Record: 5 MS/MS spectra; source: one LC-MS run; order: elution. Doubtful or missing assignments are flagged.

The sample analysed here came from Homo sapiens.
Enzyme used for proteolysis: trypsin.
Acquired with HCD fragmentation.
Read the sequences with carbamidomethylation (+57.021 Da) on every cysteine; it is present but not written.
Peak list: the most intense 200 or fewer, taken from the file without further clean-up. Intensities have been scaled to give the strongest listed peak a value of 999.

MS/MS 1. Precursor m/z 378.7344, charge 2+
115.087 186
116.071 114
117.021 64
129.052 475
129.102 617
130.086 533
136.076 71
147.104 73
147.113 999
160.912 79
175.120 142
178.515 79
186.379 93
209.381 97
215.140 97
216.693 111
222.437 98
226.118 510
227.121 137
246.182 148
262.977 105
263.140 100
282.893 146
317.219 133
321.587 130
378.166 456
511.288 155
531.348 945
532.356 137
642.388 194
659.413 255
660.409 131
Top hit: PQTLAVK, probability 99%
Modifications: none
Precursor error: +0.1 ppm
Intensity explained: 64%
Bonds covered: 5 of 6
Source protein: Polyhomeotic-like protein 1 (PHC1, P78364)
Assigned peaks:
| m/z | ion |
|---|---|
| 129.102 | y1-18 |
| 130.086 | y1-17 |
| 147.113 | y1 |
| 215.140 | int. TL |
| 226.118 | b2 |
| 227.121 | b2 iso1 |
| 246.182 | y2 |
| 317.219 | y3 |
| 511.288 | b5 |
| 531.348 | y5 |
| 532.356 | y5 iso1 |
| 642.388 | y6-17 |
| 659.413 | y6 |

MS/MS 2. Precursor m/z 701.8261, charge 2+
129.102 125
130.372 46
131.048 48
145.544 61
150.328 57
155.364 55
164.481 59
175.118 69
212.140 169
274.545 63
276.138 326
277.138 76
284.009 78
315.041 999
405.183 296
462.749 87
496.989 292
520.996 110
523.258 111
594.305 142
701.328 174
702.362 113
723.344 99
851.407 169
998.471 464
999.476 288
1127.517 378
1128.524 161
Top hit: M[Oxidation]KEFQEANYAR, probability 99%
Modifications: oxidation on M1
Precursor error: +2.1 ppm
Intensity explained: 52%
Bonds covered: 7 of 10
Source protein: Polyhomeotic-like protein 1 (PHC1, P78364)
Assigned peaks:
| m/z | ion |
|---|---|
| 175.118 | y1 |
| 212.140 | b2-64 |
| 276.138 | b2 |
| 405.183 | b3 |
| 523.258 | y4 |
| 594.305 | y5 |
| 723.344 | y6 |
| 851.407 | y7 |
| 998.471 | y8 |
| 999.476 | y8 iso1 |
| 1127.517 | y9 |
| 1128.524 | y9 iso1 |

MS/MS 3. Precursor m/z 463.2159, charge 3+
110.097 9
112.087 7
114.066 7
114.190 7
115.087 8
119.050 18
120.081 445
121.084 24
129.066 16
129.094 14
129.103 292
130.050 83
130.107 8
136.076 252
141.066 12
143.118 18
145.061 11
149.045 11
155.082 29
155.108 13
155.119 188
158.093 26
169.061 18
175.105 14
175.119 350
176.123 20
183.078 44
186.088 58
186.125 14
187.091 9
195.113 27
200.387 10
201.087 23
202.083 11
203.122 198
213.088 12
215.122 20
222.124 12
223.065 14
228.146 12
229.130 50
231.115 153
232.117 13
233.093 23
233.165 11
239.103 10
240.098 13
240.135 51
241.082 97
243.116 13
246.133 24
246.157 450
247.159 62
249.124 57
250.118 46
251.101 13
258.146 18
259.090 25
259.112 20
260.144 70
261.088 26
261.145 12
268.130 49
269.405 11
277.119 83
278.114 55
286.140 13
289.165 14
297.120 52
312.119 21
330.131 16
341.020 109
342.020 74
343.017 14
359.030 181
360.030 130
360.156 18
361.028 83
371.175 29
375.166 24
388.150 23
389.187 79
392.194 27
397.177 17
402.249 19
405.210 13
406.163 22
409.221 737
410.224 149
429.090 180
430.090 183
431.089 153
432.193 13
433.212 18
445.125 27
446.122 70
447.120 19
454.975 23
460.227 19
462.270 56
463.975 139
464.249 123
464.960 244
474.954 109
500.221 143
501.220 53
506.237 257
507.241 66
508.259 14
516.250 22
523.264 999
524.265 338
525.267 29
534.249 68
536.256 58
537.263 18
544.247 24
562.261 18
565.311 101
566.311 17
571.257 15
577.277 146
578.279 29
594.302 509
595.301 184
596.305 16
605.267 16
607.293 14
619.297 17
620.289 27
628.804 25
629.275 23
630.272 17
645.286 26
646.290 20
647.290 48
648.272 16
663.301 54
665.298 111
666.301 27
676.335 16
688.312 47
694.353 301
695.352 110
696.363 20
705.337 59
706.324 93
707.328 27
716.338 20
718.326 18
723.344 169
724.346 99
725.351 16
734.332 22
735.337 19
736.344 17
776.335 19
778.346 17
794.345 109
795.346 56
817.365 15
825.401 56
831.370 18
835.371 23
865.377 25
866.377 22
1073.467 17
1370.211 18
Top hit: MKEFQ[Deamidated]EANYAR, probability 99%
Modifications: deamidation on Q5
Precursor error: +1.5 ppm
Intensity explained: 58%
Bonds covered: 10 of 10
Source protein: Polyhomeotic-like protein 1 (PHC1, P78364)
Assigned peaks:
| m/z | ion |
|---|---|
| 112.087 | imm. R-17 |
| 120.081 | imm. F |
| 121.084 | imm. F iso1 |
| 136.076 | imm. Y |
| 158.093 | y1-17 |
| 175.119 | y1 |
| 176.123 | y1 iso1 |
| 183.078 | int. EA-18 |
| 186.088 | int. AN |
| 187.091 | int. AN iso1 |
| 201.087 | int. EA |
| 228.146 | y2-18 |
| 229.130 | y2-17 |
| 240.135 | int. KE-18 |
| 243.116 | b2-17 |
| 246.157 | y2 |
| 247.159 | y2 iso1 |
| 249.124 | int. EF-28 |
| 250.118 | int. NY-28 |
| 258.146 | int. KE |
| 260.144 | b2 |
| 261.145 | b2 iso1 |
| 277.119 | int. EF |
| 278.114 | int. NY |
| 312.119 | int. Q[Deamidated]EA-18 |
| 330.131 | int. Q[Deamidated]EA |
| 371.175 | b3-18 |
| 388.150 | int. EFQ[Deamidated]-18 |
| 389.187 | b3 |
| 392.194 | y3-17 |
| 406.163 | int. EFQ[Deamidated] |
| 409.221 | y3 |
| 410.224 | y3 iso1 |
| 506.237 | y4-17 |
| 507.241 | y4-17 iso1 |
| 508.259 | a4 |
| 523.264 | y4 |
| 524.265 | y4 iso1 |
| 525.267 | y4 iso2 |
| 536.256 | b4 |
| 537.263 | b4 iso1 |
| 577.277 | y5-17 |
| 578.279 | y5-17 iso1 |
| 594.302 | y5 |
| 595.301 | y5 iso1 |
| 596.305 | y5 iso2 |
| 620.289 | y10-17^2 |
| 628.804 | y10^2 |
| 647.290 | b5-18 |
| 648.272 | b5-17 |
| 665.298 | b5 |
| 666.301 | b5 iso1 |
| 705.337 | y6-18 |
| 706.324 | y6-17 |
| 707.328 | y6-17 iso1 |
| 723.344 | y6 |
| 724.346 | y6 iso1 |
| 725.351 | y6 iso2 |
| 776.335 | b6-18 |
| 794.345 | b6 |
| 795.346 | b6 iso1 |
| 865.377 | b7 |
| 866.377 | b7 iso1 |

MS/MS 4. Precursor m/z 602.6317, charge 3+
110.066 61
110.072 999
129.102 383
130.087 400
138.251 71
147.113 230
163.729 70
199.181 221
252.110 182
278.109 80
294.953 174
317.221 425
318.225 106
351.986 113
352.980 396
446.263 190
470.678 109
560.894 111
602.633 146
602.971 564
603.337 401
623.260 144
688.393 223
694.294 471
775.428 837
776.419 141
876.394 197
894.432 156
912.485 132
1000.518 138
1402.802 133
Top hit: HNN[Deamidated]QQALSHSIEEGLK, probability 45%; alternatively HNNQQ[Deamidated]ALSHSIEEGLK, probability 25%; alternatively HNNQ[Deamidated]QALSHSIEEGLK, probability 25%
Source protein: E3 ubiquitin-protein ligase RING2 (RNF2, Q99496)
Assigned peaks (top candidate):
| m/z | ion |
|---|---|
| 110.072 | imm. H |
| 129.102 | y1-18 |
| 130.087 | y1-17 |
| 147.113 | y1 |
| 252.110 | b2 |
| 317.221 | y3 |
| 318.225 | y3 iso1 |
| 446.263 | y4 |
| 602.633 | prec^3 |
| 623.260 | b5 |
| 688.393 | y6 |
| 694.294 | b6 |
| 775.428 | y7 |
| 876.394 | b8-18 |
| 912.485 | y8 |

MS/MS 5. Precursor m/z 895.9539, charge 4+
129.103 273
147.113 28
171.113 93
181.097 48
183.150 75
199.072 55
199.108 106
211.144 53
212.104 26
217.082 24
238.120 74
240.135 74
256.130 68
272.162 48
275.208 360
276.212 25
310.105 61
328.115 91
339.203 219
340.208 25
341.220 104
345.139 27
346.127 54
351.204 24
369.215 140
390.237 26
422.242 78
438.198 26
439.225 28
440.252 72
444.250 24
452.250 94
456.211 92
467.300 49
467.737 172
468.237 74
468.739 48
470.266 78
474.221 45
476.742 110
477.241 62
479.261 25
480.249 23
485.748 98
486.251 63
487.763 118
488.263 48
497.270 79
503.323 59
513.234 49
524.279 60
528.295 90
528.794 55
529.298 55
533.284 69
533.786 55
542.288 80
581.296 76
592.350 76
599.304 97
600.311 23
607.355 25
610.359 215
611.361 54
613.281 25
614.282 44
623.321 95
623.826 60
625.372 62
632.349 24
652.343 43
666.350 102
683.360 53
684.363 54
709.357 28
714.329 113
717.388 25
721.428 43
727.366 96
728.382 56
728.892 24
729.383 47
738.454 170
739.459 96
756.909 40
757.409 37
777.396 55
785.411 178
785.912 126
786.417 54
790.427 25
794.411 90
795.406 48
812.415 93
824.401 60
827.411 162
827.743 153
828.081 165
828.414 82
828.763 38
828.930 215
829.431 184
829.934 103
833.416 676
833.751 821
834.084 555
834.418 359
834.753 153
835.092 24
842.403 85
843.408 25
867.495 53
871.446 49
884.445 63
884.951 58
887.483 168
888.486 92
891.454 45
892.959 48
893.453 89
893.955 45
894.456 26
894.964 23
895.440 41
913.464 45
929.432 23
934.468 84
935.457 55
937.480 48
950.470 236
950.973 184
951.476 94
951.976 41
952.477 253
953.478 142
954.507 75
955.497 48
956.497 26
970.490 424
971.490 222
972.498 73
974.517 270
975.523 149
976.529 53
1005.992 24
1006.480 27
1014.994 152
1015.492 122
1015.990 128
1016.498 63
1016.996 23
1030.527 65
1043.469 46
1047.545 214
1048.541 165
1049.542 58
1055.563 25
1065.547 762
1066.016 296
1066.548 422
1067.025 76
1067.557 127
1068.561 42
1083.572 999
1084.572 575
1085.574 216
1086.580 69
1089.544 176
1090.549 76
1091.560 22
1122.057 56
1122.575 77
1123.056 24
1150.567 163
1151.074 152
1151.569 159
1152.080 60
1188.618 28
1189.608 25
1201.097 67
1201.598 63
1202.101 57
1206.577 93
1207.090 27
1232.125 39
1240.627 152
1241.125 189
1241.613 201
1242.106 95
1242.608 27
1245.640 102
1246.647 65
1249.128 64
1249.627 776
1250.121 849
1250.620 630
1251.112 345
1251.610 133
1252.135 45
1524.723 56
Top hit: ESEKPLQTGLPTGLTEN[Deamidated]QSGGPLGVDSPSAELDKK, probability 70%; alternatively ESEKPLQTGLPTGLTENQ[Deamidated]SGGPLGVDSPSAELDKK, probability 25%
Source protein: Polyhomeotic-like protein 1 (PHC1, P78364)
Assigned peaks (top candidate):
| m/z | ion |
|---|---|
| 129.103 | y1-18 |
| 147.113 | y1 |
| 171.113 | int. GL |
| 181.097 | int. PT-18 |
| 183.150 | int. PL-28 |
| 199.072 | b2-18 |
| 199.108 | int. PT |
| 211.144 | int. PL |
| 212.104 | int. GGP |
| 217.082 | b2 |
| 238.120 | int. PTG-18 |
| 256.130 | int. PTG |
| 272.162 | int. TGL |
| 275.208 | y2 |
| 276.212 | y2 iso1 |
| 328.115 | b3-18 |
| 339.203 | int. PLQ |
| 340.208 | int. PLQ iso1 |
| 346.127 | b3 |
| 369.215 | int. TGLP |
| 390.237 | y3 |
| 440.252 | int. PLQT |
| 444.250 | y8^2 |
| 456.211 | b4-18 |
| 467.300 | int. KPLQ |
| 470.266 | int. PTGLT |
| 474.221 | b4 |
| 476.742 | b9-18^2 |
| 477.241 | b9-18^2 iso1 |
| 485.748 | b9^2 |
| 486.251 | b9^2 iso1 |
| 487.763 | y9^2 |
| 488.263 | y9^2 iso1 |
| 497.270 | int. PLQTG |
| 503.323 | y4 |
| 533.284 | b10-18^2 |
| 533.786 | b10-18^2 iso1 |
| 542.288 | b10^2 |
| 599.304 | int. PTGLTE |
| 600.311 | int. PTGLTE iso1 |
| 610.359 | int. PLQTGL |
| 611.361 | int. PLQTGL iso1 |
| 613.281 | int. PSAELD |
| 623.321 | y12^2 |
| 623.826 | y12^2 iso1 |
| 666.350 | b6-18 |
| 684.363 | b6 |
| 717.388 | b14-18^2 |
| 728.382 | y14^2 |
| 756.909 | y15^2 |
| 757.409 | y15^2 iso1 |
| 785.411 | y16^2 |
| 785.912 | y16^2 iso1 |
| 786.417 | y16^2 iso2 |
| 790.427 | y7 |
| 794.411 | b7-18 |
| 812.415 | b7 |
| 828.930 | y17^2 |
| 829.431 | y17^2 iso1 |
| 829.934 | y17^2 iso2 |
| 833.416 | y25^3 |
| 833.751 | y25^3 iso1 |
| 834.084 | y25^3 iso2 |
| 834.418 | y25^3 iso3 |
| 884.445 | y18-17^2 |
| 884.951 | y18-17^2 iso1 |
| 887.483 | y8 |
| 888.486 | y8 iso1 |
| 891.454 | prec-18^4 |
| 892.959 | y18^2 |
| 893.453 | y18^2 iso1 |
| 893.955 | y18^2 iso2 |
| 894.456 | y18^2 iso3 |
| 913.464 | b8 |
| 950.470 | y19^2 |
| 950.973 | y19^2 iso1 |
| 951.476 | y19^2 iso2 |
| 951.976 | y19^2 iso3 |
| 952.477 | b9-18 |
| 953.478 | b9-18 iso1 |
| 970.490 | b9 |
| 971.490 | b9 iso1 |
| 972.498 | b9 iso2 |
| 974.517 | y9 |
| 975.523 | y9 iso1 |
| 976.529 | y9 iso2 |
| 1005.992 | y20-18^2 |
| 1014.994 | y20^2 |
| 1015.492 | y20^2 iso1 |
| 1015.990 | y20^2 iso2 |
| 1016.498 | y20^2 iso3 |
| 1065.547 | b10-18 |
| 1066.548 | b10-18 iso1 |
| 1067.557 | b10-18 iso2 |
| 1068.561 | b10-18 iso3 |
| 1083.572 | b10 |
| 1084.572 | b10 iso1 |
| 1085.574 | b10 iso2 |
| 1086.580 | b10 iso3 |
| 1089.544 | y10 |
| 1090.549 | y10 iso1 |
| 1091.560 | y10 iso2 |
| 1122.057 | y22^2 |
| 1150.567 | y23^2 |
| 1151.074 | y23^2 iso1 |
| 1151.569 | y23^2 iso2 |
| 1152.080 | y23^2 iso3 |
| 1188.618 | y11 |
| 1201.097 | y24^2 |
| 1201.598 | y24^2 iso1 |
| 1202.101 | y24^2 iso2 |
| 1240.627 | y25-18^2 |
| 1241.125 | y25-18^2 iso1 |
| 1245.640 | y12 |
| 1246.647 | y12 iso1 |
| 1249.627 | y25^2 |
| 1250.121 | y25^2 iso1 |
| 1250.620 | y25^2 iso2 |
| 1251.112 | y25^2 iso3 |